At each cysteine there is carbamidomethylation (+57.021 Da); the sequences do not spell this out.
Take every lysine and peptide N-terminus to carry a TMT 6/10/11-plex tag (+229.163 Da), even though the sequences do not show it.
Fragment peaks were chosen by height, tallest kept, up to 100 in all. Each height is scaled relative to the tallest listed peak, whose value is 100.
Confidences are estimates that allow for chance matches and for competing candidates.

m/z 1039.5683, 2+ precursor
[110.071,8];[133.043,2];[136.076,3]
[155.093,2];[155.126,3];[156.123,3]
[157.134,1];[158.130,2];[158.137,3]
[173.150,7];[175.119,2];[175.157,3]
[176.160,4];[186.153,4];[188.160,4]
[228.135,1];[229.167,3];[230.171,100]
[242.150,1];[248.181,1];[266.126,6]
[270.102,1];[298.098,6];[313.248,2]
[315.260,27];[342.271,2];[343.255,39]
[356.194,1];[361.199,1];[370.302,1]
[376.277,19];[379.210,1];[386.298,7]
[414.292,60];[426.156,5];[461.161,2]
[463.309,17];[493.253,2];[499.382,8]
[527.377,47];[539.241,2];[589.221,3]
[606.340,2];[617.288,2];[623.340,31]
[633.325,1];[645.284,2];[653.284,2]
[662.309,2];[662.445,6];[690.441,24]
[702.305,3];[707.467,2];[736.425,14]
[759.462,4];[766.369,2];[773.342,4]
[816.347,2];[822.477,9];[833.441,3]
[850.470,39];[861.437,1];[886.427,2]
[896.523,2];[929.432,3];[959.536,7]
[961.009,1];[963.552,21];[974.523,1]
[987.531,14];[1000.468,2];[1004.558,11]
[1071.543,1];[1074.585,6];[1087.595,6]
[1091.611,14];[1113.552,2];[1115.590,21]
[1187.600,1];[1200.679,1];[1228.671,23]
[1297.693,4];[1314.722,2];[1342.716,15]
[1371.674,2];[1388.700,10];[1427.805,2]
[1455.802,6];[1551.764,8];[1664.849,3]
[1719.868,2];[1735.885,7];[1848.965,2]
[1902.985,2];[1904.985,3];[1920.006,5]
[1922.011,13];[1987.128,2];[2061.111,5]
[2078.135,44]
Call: IALYCHQLNICSK 99%
Molecular formula: C86[13C]8H154N22[15N]2O24S2
Monoisotopic mass: 2077.1218 Da
Matched intensity: 83%
Backbone bonds with an ion: 12 of 12
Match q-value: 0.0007
Order not shown by the fragments: none
Explained peaks: 110.071 -> immonium H, 133.043 -> immonium C(cam), 136.076 -> immonium Y, 228.135 -> internal LN, 230.171 -> whole tag, 242.150 -> internal QL, 266.126 -> internal HQ, 270.102 -> internal CH-CO, 298.098 -> internal CH, 315.260 -> a1, 343.255 -> b1, 356.194 -> internal QLN, 376.277 -> y1, 379.210 -> internal HQL, 386.298 -> a2, 414.292 -> b2, 426.156 -> internal CHQ, 461.161 -> internal YCH, 463.309 -> y2, 493.253 -> internal HQLN, 499.382 -> a3, 527.377 -> b3, 539.241 -> internal CHQL, 589.221 -> internal YCHQ, 623.340 -> y3, 662.445 -> a4, 690.441 -> b4, 736.425 -> y4, 822.477 -> a5, 833.441 -> y5-NH3, 850.470 -> b5, 959.536 -> a6, 963.552 -> y6, 987.531 -> b6, 1074.585 -> y7-NH3, 1087.595 -> a7, 1091.611 -> y7, 1115.590 -> b7, 1200.679 -> a8, 1228.671 -> b8, 1314.722 -> a9, 1342.716 -> b9, 1371.674 -> y9-NH3, 1388.700 -> y9, 1427.805 -> a10, 1455.802 -> b10, 1551.764 -> y10, 1664.849 -> y11, 1735.885 -> y12, 2078.135 -> prec

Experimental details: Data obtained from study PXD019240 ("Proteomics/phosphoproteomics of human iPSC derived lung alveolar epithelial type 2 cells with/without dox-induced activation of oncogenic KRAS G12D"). Organism(s): Homo sapiens. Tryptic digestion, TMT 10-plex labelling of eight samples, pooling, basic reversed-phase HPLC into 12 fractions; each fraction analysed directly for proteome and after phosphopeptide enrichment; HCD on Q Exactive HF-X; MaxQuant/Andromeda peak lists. The sample: strain: iPSC line with NKX2-1 GFP and SFTPC tdTomato reporters; material: iPSC-derived alveolar epithelial type 2 cells; genotype: doxycycline-inducible KRAS G12D in AAVS1; extract: whole proteome; tmt mix: doxycycline vs vehicle. Proteolysis was carried out with trypsin. The mass spectrometer was Q Exactive HF-X. The software merged each recognised isotope cluster into one peak at charge 1.